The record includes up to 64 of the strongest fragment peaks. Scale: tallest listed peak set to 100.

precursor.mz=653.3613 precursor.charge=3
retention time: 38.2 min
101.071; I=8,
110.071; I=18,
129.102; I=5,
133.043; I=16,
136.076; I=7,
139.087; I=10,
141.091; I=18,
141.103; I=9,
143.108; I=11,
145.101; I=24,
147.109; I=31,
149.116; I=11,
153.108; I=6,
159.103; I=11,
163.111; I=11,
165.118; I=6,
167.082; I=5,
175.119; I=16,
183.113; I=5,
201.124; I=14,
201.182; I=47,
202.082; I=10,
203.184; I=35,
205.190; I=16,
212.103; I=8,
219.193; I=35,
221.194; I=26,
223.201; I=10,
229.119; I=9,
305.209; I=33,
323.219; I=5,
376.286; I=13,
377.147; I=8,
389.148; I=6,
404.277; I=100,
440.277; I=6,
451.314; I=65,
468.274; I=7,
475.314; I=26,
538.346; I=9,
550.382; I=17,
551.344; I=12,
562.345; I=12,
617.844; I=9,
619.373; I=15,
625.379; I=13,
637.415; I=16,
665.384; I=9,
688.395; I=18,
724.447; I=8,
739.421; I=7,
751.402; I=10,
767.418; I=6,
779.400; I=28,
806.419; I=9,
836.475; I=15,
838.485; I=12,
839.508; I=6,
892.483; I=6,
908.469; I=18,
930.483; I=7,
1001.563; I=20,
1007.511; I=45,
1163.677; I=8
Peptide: (+304.21)-VASGC(+57.02)LDINSSVK(+304.21)
Certainty: 0.99
Other contenders: none
Chemical formula: C69[13C]14H144N22[15N]2O27S | Calculated monoisotopic mass: 1957.0764 Da | Bonds covered: 12 of 12 | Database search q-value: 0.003 | Observed mass: 1957.062 Da | Residues whose order the peaks leave open: none
Fragment ions:
imm C(cam): 133.04
cleaved tag: 305.21
a1: 376.29
internal-C(+57.02)LD: 389.15
b1: 404.28
y1: 451.31
b2: 475.31
y2: 550.38
b3: 562.35
b4: 619.37
y3: 637.42
y4: 724.45
a5: 751.40
b5: 779.40
y5: 838.49
b6: 892.48
b7: 1007.51

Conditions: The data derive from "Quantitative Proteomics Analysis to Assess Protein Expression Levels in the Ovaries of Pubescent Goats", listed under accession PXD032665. Biological source: Capra hircus. Conditions of this sample: strain: Anhui white goat; material: ovary; itraq mix: prepubertal and pubertal ovaries. Protein cleavage by trypsin. Tandem mass spectra were obtained on Q Exactive HF.